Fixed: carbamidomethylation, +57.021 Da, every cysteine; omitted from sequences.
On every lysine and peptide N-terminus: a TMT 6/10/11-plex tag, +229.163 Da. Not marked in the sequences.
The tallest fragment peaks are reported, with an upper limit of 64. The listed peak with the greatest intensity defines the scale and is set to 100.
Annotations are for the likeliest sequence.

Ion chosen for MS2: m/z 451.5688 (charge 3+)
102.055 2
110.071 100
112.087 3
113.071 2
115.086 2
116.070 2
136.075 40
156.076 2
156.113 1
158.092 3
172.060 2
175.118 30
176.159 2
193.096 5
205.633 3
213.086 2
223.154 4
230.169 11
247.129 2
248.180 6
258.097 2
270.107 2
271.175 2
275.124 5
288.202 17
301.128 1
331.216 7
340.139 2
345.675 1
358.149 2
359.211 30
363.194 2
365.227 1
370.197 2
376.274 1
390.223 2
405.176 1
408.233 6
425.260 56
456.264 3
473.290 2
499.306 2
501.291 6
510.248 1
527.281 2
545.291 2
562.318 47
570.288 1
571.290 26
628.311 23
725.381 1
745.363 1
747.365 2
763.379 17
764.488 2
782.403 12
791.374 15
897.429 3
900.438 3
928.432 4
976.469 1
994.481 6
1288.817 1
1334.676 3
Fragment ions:
y1 175.118
y2 288.202
y3 425.260
y4 562.318
y5 725.381
y5 2+ 363.194
y6 782.403
y7 897.429
y8 994.481
b1 359.211
b2 456.264
b3 571.290
b4 628.311
b5 791.374
b6 928.432
y1-NH3 158.092
y2-NH3 271.175
y3-NH3 408.233
y4-NH3 545.291
y8-H2O 976.469
a1 331.216
a5 763.379
a6 900.438
internal PD 213.086
internal HH-CO 247.129
internal PDG 270.107
internal HH 275.124
internal YH 301.128
internal GYH 358.149
immonium E 102.055
immonium H 110.071
immonium R-NH3 112.087
immonium Y 136.075
cleaved tag 230.169
Peptide: EPDGYHHLR (99%)
Calculated monoisotopic mass: 1351.6836 Da
Precursor error: +0.7 ppm
Intensity explained: 88%
Bonds covered: 8 of 8
From protein: Calponin-homology (CH) domain-containing protein (NEMVEDRAFT_v1g240553, A7RTE6)
Residues: 976-984
Taxon: Nematostella vectensis
Residues the ladder does not order: none

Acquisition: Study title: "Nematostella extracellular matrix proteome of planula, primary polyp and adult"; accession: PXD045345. Derived from Nematostella vectensis. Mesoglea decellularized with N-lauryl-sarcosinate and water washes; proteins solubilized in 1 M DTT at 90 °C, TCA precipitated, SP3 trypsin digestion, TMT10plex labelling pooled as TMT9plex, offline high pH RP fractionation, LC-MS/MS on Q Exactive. The sample was digested using trypsin. The measurements were made on Q Exactive.